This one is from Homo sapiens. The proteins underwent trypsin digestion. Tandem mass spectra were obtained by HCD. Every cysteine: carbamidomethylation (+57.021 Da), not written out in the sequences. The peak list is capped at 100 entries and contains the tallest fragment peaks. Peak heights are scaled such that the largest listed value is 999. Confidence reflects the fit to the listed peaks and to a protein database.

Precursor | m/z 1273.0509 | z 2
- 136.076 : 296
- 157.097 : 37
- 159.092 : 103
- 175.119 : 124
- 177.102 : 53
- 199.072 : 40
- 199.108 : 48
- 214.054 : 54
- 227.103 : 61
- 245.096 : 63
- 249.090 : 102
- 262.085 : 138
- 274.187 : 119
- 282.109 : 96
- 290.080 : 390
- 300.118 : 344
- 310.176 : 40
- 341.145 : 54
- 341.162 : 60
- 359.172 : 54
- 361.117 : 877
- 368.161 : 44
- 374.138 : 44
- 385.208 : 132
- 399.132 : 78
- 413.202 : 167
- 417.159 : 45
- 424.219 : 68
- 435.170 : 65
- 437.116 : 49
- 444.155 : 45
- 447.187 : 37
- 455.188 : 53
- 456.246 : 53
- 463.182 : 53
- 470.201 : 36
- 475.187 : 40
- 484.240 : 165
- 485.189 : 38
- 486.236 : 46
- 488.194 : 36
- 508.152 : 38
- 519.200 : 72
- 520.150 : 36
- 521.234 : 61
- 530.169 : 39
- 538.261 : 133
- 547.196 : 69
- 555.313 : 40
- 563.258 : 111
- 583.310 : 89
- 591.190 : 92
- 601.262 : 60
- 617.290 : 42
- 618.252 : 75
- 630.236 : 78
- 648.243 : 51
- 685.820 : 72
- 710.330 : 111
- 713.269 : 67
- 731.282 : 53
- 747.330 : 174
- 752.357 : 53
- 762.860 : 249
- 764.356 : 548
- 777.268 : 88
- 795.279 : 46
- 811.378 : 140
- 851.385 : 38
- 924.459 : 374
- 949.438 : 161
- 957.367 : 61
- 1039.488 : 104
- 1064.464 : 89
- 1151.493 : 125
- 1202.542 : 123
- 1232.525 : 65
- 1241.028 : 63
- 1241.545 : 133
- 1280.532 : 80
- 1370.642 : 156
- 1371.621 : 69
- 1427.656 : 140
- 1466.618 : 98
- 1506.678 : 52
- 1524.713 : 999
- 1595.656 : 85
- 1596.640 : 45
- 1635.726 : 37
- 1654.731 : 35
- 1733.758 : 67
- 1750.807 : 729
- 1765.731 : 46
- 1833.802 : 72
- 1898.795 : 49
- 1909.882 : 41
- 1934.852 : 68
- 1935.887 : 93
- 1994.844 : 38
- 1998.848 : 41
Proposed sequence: CEAWTM[+15.9949]PEPGPAYDLTFCEVR
Match probability: 99%
PTMs: oxidation on M6; Molecular formula: C111H161N27O36S3; Error: +4.4 ppm; Intensity explained: 57%; Cleavages seen: 16 of 20; Source protein: Myomesin-2 (MYOM2, P54296); Protein positions: 805-825; Measured neutral mass: 2544.087 Da; Order taken from the database: C1-E2, P7-E8, P11-A12, C18-E19
Annotation:
175.12: y1
274.19: y2
563.26: y4
710.33: y5
811.38: y6
924.46: y7
1039.49: y8
1202.54: y9
1370.64: y11
685.82: y11++
1427.66: y12
1524.71: y13
762.86: y13++
1750.81: y15
290.08: b2
361.12: b3
547.20: b4
648.24: b5
795.28: b6
630.24: b5-H2O
731.28: b6-CH4SO
777.27: b6-H2O
262.09: a2
519.20: a4
199.11: int. PE-CO
227.10: int. PE
245.10: int. M[+15.9949]P
249.09: int. TM[+15.9949]
341.16: int. AWT-H2O
359.17: int. AWT
374.14: int. M[+15.9949]PE
417.16: int. WTM[+15.9949]-H2O
435.17: int. WTM[+15.9949]
447.19: int. PAYD
475.19: int. TM[+15.9949]PE
486.24: int. PGPAY
601.26: int. PGPAYD
136.08: Imm-Y
159.09: Imm-W